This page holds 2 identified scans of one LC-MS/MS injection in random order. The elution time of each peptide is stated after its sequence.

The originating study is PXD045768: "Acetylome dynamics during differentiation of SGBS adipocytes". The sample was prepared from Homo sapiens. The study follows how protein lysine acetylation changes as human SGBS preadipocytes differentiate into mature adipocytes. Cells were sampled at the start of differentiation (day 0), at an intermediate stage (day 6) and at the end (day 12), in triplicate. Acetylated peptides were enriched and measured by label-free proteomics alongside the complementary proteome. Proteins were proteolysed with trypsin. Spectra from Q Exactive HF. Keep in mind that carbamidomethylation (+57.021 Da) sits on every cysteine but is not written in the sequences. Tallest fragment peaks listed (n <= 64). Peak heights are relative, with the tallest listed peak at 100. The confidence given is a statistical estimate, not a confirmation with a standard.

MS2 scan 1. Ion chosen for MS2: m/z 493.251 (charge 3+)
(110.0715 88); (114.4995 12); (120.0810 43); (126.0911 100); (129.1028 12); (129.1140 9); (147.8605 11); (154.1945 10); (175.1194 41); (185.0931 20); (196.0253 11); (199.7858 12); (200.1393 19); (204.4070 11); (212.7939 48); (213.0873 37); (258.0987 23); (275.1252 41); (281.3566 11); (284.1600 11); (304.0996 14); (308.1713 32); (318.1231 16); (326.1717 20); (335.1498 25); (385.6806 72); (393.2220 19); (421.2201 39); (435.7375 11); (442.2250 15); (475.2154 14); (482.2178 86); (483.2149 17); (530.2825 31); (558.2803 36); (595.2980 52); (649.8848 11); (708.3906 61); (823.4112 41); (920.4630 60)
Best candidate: [Acetyl]-AK[Acetyl]HHPDLIFCR, 0.99
Fragment annotation:
126.0911,imm(K(ac)-NH3)
110.0715,imm(H)
482.2178,y3
385.6806,b6²⁺
708.3906,y5
920.4630,y7
595.2980,y4
120.0810,imm(F)
175.1194,y1
823.4112,y6
275.1252,int HH
421.2201,b3
213.0873,int PD
558.2803,b4
308.1713,int K[Acetyl]H
530.2825,a4
335.1498,y2
185.0931,int PD-CO
326.1717,int PDL
393.2220,a3
318.1231,y2-NH3
442.2250,b7²⁺
284.1600,b2
129.1140,imm(R)
Retention time: 46.8 min

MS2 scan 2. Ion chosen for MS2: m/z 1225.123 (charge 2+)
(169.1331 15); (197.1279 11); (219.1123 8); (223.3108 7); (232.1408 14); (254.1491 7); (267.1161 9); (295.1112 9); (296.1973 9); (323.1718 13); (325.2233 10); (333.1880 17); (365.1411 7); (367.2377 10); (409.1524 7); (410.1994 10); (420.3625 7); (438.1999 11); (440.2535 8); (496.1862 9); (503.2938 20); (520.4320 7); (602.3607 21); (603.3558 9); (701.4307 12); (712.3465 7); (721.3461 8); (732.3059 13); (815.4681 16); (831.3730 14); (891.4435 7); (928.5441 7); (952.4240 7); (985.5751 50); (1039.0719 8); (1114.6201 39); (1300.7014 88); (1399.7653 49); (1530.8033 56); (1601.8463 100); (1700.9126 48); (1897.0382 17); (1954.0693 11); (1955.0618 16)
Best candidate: YMNSGPVVAMVWEGLNVVK[Acetyl]TGR, 0.99
Fragment annotation:
1601.8463,y14
1300.7014,y11
1530.8033,y13
985.5751,y9
1399.7653,y12
1700.9126,y15
1114.6201,y10
602.3607,y5
503.2938,y4
333.1880,y3
1897.0382,y17
1955.0618,y18 iso1
815.4681,y7
169.1331,int PV-CO
232.1408,y2
831.3730,b8-NH3
732.3059,b7-NH3
701.4307,y6
197.1279,int PV
1954.0693,y18
496.1862,b4
296.1973,int PVV
295.1112,b2
267.1161,a2
409.1524,b3
254.1491,int GPV
Retention time: 115.1 min